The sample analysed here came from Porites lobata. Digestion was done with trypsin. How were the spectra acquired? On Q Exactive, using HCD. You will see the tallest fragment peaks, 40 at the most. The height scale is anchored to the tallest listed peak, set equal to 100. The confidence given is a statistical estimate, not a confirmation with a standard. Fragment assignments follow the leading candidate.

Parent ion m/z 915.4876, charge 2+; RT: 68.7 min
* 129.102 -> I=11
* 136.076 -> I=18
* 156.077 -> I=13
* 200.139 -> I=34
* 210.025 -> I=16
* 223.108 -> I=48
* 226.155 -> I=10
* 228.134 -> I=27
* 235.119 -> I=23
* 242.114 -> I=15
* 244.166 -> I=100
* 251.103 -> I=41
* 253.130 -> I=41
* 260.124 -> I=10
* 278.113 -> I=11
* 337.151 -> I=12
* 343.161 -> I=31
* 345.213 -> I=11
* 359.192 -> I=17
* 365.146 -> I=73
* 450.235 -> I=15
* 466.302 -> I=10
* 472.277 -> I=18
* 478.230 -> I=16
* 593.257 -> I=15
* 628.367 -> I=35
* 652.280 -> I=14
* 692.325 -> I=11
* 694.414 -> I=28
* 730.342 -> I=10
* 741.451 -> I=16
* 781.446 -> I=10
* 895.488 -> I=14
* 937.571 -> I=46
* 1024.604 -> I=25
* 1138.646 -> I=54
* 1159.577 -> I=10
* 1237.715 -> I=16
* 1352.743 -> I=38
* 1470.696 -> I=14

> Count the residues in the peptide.
The peptide is 17 residues long.

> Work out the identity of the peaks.
244.166	y2
365.146	b3
1138.646	y11
223.108	a2
937.571	y9
251.103	b2
1352.743	y13
628.367	y6
200.139	int NI-CO
343.161	int NID
228.134	int NI
1024.604	y10
136.076	imm. Y
472.277	y4
359.192	y3
478.230	b4
1237.715	y12
741.451	y7
450.235	a4
593.257	b5
337.151	a3
129.102	y1-H2O
692.325	b6
278.113	int YN
466.302	int PVIGV
226.155	y2-H2O

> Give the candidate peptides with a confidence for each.
SYNIDVNSPVIGVIDPK (confidence 0.99)

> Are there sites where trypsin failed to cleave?
There are none.